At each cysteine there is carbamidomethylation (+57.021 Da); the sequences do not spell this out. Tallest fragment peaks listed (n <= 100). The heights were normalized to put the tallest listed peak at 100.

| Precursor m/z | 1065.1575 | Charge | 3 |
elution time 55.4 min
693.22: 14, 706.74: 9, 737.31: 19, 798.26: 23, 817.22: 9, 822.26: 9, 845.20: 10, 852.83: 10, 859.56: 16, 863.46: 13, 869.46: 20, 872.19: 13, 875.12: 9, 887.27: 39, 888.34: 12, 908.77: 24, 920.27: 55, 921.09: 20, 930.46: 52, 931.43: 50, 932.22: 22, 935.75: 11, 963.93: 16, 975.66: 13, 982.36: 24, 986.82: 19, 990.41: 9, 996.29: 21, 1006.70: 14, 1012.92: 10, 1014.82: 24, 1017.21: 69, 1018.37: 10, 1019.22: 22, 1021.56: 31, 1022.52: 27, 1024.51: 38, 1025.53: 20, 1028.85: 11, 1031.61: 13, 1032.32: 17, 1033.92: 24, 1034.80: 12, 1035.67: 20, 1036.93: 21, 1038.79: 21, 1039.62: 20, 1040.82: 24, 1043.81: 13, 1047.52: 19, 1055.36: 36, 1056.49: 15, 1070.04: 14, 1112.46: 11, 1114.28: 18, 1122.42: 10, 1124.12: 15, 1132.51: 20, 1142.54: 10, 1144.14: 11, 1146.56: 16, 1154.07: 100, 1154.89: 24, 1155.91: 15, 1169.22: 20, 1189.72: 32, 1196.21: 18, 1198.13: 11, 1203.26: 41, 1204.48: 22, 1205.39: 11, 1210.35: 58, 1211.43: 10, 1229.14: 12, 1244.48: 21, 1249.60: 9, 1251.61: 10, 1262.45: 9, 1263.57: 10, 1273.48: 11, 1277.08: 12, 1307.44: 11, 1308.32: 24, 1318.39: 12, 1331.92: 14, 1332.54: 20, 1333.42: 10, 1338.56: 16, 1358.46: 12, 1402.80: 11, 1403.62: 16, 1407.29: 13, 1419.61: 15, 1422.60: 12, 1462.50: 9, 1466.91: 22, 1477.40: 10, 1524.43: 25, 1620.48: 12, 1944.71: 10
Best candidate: KEENEVSAPAPPPEEWSLGESPAGGEEQDK
Confidence: 0.99
Next best: n/a
Molecular formula: C136H205N35O54 | Monoisotopic mass: 3192.4371 Da | Mass error: +4.2 ppm | Cleavages seen: 11 of 29 | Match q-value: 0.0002
Peak labels: b7-H2O = 798.26, b8 = 887.27, b8 13C = 888.34, y9 = 930.46, y10 = 1017.21, y10 13C = 1018.37, y19++ = 1021.56, b19++ = 1024.51, b10 = 1055.36, b10 13C = 1056.49, y20++ = 1070.04, b21++ = 1132.51, y11 = 1146.56, y22++ = 1154.07, y23++ = 1189.72, y12 = 1203.26, b12 = 1249.60, b25++ or y25-H2O++ = 1273.48, b27++ = 1402.80, y14 = 1403.62, y18 = 1944.71

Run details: Digestion enzyme: trypsin. Frag. method: CID. Fragment tolerance: 0.5 m/z.